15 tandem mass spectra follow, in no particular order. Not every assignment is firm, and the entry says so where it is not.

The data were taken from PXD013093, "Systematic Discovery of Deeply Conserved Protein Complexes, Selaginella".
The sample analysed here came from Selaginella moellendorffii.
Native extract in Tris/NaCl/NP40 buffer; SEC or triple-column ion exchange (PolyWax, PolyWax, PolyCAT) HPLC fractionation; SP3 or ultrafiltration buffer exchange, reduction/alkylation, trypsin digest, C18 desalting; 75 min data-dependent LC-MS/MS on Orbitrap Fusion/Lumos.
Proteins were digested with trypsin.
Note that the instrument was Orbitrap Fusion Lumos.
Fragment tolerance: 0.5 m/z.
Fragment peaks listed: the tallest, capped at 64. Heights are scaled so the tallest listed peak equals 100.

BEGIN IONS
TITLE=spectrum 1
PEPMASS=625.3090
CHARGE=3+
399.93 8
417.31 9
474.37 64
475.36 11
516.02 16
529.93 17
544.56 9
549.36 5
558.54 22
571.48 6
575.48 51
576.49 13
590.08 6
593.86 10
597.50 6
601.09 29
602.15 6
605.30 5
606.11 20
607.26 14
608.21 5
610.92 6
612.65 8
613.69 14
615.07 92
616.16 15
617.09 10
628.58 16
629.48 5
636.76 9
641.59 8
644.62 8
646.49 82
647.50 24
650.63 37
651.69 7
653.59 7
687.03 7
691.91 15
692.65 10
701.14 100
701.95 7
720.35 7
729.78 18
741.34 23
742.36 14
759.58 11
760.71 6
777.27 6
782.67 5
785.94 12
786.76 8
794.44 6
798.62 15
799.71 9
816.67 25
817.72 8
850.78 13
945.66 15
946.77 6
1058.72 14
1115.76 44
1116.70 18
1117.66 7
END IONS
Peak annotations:
417.31 y3 +LER
474.37 y4 +G
575.48 y5 +T
646.49 y6 +A
759.58 y7 +I
816.67 y8 +G
945.66 b9
1058.72 b10 +L
529.93 b10(2+)
1115.76 b11 +G
615.07 b12(2+) +I
650.63 b13(2+) +A
701.14 b14(2+) +T
729.78 b15(2+) +G
785.94 b16(2+) +L
850.78 b17(2+) +E
798.62 y8-H2O
606.11 b12-H2O(2+)
641.59 b13-H2O(2+)
558.54 b11(2+) or y5-NH3
475.36 y4 13C
576.49 y5 13C
647.50 y6 13C
760.71 y7 13C
799.71 y8-H2O 13C
817.72 y8 13C
946.77 b9 13C
1116.70 b11 13C
Possible peptides: {"GADDKDIDDLGIATGLER": 0.99}
Chemical formula: C77H128N22O32
Share of listed intensity explained: 69%
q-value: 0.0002
Species: Selaginella moellendorffii
Observed mass: 1872.905 Da

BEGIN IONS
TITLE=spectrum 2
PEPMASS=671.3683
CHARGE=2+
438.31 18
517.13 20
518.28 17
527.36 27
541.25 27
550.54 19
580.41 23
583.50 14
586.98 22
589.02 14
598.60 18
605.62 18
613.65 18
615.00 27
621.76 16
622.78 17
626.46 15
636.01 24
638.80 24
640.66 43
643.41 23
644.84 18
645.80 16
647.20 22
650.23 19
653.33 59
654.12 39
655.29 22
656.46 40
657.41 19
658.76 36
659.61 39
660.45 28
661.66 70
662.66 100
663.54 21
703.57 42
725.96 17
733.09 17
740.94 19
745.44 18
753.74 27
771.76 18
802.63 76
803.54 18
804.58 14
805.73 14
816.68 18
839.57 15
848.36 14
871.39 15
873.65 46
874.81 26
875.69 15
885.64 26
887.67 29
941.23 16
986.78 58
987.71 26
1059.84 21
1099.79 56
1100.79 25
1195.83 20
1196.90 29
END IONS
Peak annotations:
656.46 y6
771.76 y7 +D
885.64 y8 +N
986.78 y9 +T
1099.79 y10 +I
550.54 y10(2+)
615.00 y11(2+) +E
1195.83 b11
662.66 p-H2O(2+)
657.41 y6 13C
987.71 y9 13C
1100.79 y10 13C
Possible peptides: {"IEITNDPLEAVK": 0.99}
Chemical formula: C59H100N14O21
Share of listed intensity explained: 25%
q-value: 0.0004
Observed mass: 1340.722 Da

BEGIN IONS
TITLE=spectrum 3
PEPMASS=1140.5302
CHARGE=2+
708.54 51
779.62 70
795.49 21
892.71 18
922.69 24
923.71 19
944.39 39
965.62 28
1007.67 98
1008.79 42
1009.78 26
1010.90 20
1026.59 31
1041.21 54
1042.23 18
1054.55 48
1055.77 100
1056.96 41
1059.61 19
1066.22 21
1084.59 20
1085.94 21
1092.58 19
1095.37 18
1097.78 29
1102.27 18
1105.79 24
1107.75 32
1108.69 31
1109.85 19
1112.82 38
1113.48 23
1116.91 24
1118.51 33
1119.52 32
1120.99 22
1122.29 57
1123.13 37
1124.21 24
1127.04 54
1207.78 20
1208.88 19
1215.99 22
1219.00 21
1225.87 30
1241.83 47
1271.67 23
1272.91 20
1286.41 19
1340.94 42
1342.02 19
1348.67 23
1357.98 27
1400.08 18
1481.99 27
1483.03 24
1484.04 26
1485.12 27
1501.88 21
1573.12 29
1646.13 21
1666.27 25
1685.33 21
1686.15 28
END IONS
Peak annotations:
708.54 y6
779.62 y7 +A
892.71 y8 +I
1225.87 y11 +GLY
1340.94 y12 +D
1112.82 b10
1501.88 b13 +LYI
1573.12 b14 +A
922.69 b8-H2O
1484.04 b13-H2O
1055.77 y9 or b9
1207.78 b11-H2O or y11-H2O
1342.02 y12 13C
Possible peptides: {"VYSM(+15.99)DNTIDGLYIAPAFMDK": 0.90}
Chemical formula: C102H154N22O33S2
Share of listed intensity explained: 25%
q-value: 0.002
Observed mass: 2279.046 Da

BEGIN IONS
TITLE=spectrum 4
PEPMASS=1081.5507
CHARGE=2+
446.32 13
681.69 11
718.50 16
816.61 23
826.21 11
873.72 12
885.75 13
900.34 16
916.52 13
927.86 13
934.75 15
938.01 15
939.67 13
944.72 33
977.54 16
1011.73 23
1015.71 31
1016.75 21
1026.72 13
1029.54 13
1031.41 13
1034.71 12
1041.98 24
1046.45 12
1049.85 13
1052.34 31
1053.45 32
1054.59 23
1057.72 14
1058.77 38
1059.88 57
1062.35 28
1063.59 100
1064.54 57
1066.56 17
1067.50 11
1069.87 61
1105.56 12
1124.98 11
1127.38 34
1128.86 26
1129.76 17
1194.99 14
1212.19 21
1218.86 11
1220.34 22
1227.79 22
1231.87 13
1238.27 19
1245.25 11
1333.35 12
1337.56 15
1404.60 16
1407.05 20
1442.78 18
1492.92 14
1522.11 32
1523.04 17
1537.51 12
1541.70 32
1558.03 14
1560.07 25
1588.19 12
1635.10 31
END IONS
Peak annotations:
816.61 y7
944.72 y8 +Q
1015.71 y9 +A
1128.86 y10 +L
1407.05 y12 +DY
1522.11 y13 +D
1635.10 y14 +I
1034.71 b9
1218.86 b11 +LA
1016.75 y9 13C
1523.04 y13 13C
Possible peptides: {"EALDVIDDYLAQQLEALSR": 0.99}
Chemical formula: C94H152N24O34
Share of listed intensity explained: 19%
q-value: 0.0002
Species: Selaginella moellendorffii
Observed mass: 2161.087 Da

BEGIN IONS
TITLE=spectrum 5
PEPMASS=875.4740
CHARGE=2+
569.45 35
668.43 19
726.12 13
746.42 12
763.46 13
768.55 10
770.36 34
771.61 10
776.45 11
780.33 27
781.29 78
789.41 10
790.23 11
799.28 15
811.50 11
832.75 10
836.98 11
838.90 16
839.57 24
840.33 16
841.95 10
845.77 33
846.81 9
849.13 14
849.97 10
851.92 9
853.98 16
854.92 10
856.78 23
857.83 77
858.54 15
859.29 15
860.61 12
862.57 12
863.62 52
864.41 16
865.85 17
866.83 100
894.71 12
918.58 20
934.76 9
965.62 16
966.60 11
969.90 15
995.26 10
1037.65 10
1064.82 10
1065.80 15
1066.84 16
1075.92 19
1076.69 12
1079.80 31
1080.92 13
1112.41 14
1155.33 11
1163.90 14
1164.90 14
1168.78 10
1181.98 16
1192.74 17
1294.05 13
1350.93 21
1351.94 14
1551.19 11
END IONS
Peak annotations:
569.45 y5
668.43 y6 +V
781.29 y7 +L
894.71 y8 +L
965.62 y9 +A
1079.80 y10 +N
1192.74 y11 +L
1294.05 y12 +T
1350.93 y13 +G
1551.19 y15 +SL
856.78 b9
969.90 b10 +L
1181.98 b12 +LV
768.55 b8-NH3
839.57 b9-NH3
1064.82 b11-H2O
1065.80 b11-NH3
1163.90 b12-H2O
866.83 p-H2O(2+)
966.60 y9 13C
1080.92 y10 13C
1351.94 y13 13C
Possible peptides: {"QASLGTLNALLVSYGDK": 0.99}
Chemical formula: C77H128N20O26
Share of listed intensity explained: 43%
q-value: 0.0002
Species: Selaginella moellendorffii
Observed mass: 1748.933 Da

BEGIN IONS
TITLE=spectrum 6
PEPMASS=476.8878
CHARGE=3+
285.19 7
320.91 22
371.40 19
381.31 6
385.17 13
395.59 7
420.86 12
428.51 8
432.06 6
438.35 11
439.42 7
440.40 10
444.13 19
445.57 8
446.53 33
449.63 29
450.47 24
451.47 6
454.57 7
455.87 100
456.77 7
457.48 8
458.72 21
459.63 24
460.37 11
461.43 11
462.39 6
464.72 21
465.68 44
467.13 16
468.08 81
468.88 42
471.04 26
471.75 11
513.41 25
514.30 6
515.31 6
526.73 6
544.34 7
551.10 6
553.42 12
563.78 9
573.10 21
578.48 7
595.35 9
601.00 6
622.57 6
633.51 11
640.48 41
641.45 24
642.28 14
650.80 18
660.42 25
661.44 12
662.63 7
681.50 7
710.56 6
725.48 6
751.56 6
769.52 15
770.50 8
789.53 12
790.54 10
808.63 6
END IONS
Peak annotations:
438.35 y3 +YKK
553.42 y4 +D
640.48 y5 +S
320.91 y5(2+)
769.52 y6 +E
573.10 y9(2+) +DIF
285.19 b2 +M(+15.99)H
513.41 b4 +DI
660.42 b5 +F
789.53 b6 +E
471.04 p-H2O(3+)
514.30 b4 13C
661.44 b5 13C
770.50 y6 13C
Possible peptides: {"M(+15.99)HDIFESDYKK": 0.99}
Chemical formula: C63H93N15O21S
Share of listed intensity explained: 23%
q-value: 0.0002
Observed mass: 1427.642 Da

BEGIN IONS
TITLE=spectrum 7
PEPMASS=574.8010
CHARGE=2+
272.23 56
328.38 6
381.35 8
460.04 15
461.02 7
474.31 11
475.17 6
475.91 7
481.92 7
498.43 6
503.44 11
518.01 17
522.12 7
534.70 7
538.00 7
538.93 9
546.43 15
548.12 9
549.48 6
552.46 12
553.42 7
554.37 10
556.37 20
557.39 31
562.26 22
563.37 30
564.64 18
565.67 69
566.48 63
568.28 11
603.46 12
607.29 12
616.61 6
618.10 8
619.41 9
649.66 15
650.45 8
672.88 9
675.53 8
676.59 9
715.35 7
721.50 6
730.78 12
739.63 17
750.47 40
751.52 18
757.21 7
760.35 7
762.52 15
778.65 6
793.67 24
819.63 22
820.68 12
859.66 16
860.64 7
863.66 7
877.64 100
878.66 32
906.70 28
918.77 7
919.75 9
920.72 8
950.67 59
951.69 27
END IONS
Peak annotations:
272.23 y2 +PR
474.31 y4 +SD
603.46 y5 +E
750.47 y6 +F
863.66 y7 +L
950.67 y8 +S
475.91 y8(2+)
546.43 b5
675.53 b6 +E
762.52 b7 +S
877.64 b8 +D
381.35 b4-H2O
565.67 p-H2O(2+)
751.52 y6 13C
878.66 b8 13C
951.69 y8 13C
Possible peptides: {"VVSLFESDPR": 0.99}
Chemical formula: C51H81N13O17
Share of listed intensity explained: 44%
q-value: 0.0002
Observed mass: 1147.587 Da

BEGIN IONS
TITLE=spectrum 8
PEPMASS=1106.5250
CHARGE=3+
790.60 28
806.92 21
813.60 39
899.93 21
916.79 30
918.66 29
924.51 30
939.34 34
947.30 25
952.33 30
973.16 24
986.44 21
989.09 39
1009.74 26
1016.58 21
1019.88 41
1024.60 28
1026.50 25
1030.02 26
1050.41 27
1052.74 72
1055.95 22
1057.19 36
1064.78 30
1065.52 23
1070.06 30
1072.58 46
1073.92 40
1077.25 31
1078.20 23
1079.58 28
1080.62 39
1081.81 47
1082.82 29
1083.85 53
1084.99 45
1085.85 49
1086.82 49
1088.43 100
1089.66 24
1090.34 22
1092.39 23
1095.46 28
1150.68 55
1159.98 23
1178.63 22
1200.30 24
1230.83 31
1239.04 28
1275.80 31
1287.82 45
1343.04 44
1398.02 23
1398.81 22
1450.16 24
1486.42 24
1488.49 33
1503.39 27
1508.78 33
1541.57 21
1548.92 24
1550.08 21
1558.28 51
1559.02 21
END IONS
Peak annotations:
1083.85 y10
1230.83 y11 +F
1287.82 y12 +G
1450.16 y27(2+)
918.66 b9
1343.04 b13
1009.74 y9-NH3
1084.99 y10 13C
Possible peptides: {"SGAFGGYDYTPLLSTLEGNSGFGQGDYFLVGK": 0.90}
Chemical formula: C152H217N35O49
Share of listed intensity explained: 14%
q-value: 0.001
Species: Selaginella moellendorffii
Observed mass: 3316.553 Da

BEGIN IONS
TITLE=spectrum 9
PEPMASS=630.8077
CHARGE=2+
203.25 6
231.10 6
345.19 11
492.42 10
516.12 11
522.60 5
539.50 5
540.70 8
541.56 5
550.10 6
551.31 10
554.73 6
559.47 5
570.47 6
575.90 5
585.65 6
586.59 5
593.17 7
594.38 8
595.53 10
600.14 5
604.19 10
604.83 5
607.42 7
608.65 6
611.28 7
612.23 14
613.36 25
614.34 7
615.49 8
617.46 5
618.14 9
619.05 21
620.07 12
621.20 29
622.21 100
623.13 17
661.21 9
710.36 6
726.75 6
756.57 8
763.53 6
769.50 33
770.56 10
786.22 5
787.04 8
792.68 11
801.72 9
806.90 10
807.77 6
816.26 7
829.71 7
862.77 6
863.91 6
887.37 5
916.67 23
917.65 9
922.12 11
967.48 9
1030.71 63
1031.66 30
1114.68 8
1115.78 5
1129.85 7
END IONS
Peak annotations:
551.31 y4
769.50 y6 +FA
916.67 y7 +F
1030.71 y8 +N
516.12 y8(2+)
231.10 b2 +MV
345.19 b3 +N
492.42 b4 +F
710.36 b6 +FA
967.48 b8 +QE
1114.68 b9 +F
203.25 a2
770.56 y6 13C
917.65 y7 13C
1031.66 y8 13C
1115.78 b9 13C
Possible peptides: {"MVNFFAQEFK": 0.99}
Chemical formula: C60H85N13O15S
Share of listed intensity explained: 33%
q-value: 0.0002
Observed mass: 1259.601 Da

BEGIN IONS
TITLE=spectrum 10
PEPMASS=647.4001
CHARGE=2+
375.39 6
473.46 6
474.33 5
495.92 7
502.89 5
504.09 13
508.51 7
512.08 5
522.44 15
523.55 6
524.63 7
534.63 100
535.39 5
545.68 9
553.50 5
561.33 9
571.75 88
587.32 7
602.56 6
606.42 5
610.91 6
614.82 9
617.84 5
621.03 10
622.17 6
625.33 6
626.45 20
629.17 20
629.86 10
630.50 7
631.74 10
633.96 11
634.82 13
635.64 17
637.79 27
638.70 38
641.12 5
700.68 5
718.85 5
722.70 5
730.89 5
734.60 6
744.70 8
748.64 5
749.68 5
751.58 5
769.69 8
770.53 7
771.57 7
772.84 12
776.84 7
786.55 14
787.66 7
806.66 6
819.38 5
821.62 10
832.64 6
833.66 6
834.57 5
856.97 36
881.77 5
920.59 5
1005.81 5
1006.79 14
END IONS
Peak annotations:
786.55 y7
534.63 y10(2+) +PAI
508.51 b5
1006.79 b10
638.70 p-H2O(2+)
787.66 y7 13C
Possible peptides: {"LLPAIGDLVNLR": 0.70}
Observed mass: 1292.786 Da

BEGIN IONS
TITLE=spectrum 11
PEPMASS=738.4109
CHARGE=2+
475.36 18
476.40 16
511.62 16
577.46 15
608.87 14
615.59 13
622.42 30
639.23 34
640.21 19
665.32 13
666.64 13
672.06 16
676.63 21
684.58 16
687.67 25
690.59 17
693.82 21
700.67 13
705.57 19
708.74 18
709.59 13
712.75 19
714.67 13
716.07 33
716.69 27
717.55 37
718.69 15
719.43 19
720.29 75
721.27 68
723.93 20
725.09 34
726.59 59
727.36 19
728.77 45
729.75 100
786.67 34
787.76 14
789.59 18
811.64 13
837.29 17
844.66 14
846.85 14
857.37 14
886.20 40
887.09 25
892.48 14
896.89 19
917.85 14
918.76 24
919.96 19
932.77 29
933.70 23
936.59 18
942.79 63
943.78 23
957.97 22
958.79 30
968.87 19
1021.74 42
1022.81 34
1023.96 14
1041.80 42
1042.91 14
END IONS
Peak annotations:
687.67 y7
786.67 y8 +V
942.79 y10 +GV
1041.80 y11 +V
690.59 b7
789.59 b8 +V
729.75 p-H2O(2+)
787.76 y8 13C
943.78 y10 13C
1042.91 y11 13C
Possible peptides: {"YDGVVGVVGAVEAIK": 0.90}
Chemical formula: C67H110N16O21
Share of listed intensity explained: 21%
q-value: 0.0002
Observed mass: 1474.807 Da

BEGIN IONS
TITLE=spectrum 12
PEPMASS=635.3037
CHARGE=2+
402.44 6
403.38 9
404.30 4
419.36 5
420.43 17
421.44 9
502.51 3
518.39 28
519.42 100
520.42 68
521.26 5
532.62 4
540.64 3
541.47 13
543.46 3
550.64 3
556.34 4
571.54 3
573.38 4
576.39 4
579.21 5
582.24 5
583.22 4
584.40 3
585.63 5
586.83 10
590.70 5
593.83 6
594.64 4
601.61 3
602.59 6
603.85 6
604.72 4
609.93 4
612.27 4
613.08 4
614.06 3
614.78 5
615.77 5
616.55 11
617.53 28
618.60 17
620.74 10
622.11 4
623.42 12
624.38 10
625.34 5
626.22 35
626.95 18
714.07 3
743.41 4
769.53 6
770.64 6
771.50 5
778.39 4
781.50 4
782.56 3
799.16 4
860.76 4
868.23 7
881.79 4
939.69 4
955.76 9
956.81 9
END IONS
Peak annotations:
781.50 y7
541.47 y11-H2O(2+)
626.22 p-H2O(2+)
Possible peptides: {"LGGSSSDSFSTPK": 0.90}
Chemical formula: C53H84N14O22
Share of listed intensity explained: 8%
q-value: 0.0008
Observed mass: 1268.593 Da

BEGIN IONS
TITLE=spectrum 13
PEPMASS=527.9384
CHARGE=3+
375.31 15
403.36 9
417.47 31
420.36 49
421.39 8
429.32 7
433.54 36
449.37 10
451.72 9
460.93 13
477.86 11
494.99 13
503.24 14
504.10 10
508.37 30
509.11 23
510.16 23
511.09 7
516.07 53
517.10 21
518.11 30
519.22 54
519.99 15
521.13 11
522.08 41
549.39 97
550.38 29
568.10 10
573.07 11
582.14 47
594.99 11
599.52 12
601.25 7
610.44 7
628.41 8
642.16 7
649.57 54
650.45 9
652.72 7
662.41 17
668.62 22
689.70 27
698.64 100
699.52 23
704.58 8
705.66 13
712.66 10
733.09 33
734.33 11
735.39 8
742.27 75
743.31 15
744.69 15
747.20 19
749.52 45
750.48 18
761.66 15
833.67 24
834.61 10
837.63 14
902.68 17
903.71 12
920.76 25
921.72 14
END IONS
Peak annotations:
420.36 y4
549.39 y5 +E
662.41 y6 +I
749.52 y7 +S
375.31 y7(2+)
642.16 y11(2+)
698.64 y12(2+) +L
742.27 y13(2+) +S
704.58 b6
833.67 b7 +E
417.47 b7(2+)
460.93 b8(2+) +S
582.14 b10(2+) +IE
610.44 b11(2+) +G
522.08 p-H2O(3+)
421.39 y4 13C
550.38 y5 13C
750.48 y7 13C
834.61 b7 13C
Possible peptides: {"VSLKEFESIEGTDK": 0.99}
Chemical formula: C69H112N16O26
Share of listed intensity explained: 44%
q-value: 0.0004
Observed mass: 1580.793 Da

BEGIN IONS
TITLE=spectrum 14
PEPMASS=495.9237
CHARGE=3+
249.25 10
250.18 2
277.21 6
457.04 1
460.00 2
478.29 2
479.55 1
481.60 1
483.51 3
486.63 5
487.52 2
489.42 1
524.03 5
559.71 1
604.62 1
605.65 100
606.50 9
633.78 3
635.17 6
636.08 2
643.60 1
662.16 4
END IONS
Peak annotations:
524.03 y10(2+)
605.65 y11(2+) +Y
277.21 b2 +YI
249.25 a2 or b4(2+)
Possible peptides: {"YIYGGHVAAYMLK": 0.90}
Chemical formula: C71H104N16O17S
Share of listed intensity explained: 72%
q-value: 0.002
Observed mass: 1484.749 Da

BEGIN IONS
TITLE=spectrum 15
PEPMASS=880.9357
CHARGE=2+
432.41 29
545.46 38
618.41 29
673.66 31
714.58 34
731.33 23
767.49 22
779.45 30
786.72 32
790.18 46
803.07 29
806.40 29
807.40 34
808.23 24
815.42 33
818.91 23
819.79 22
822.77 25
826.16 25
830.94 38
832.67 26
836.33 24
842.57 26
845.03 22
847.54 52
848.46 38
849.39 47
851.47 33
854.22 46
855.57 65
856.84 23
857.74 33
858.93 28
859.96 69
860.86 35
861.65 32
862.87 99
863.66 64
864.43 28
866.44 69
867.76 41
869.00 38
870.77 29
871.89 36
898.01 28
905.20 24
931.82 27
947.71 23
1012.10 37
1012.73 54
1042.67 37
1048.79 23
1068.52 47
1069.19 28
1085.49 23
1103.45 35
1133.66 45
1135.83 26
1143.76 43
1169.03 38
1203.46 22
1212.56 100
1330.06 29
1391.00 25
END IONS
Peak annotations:
432.41 y3 +EQR
545.46 y4 +I
673.66 y5 +Q
786.72 y6 +L
1042.67 y8 +QQ
847.54 b7
871.89 p-H2O(2+)
Possible peptides: {"NQESM(+15.99)LQQLQIEQR": 0.90}
Chemical formula: C71H121N23O27S
Share of listed intensity explained: 11%
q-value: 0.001
Observed mass: 1759.857 Da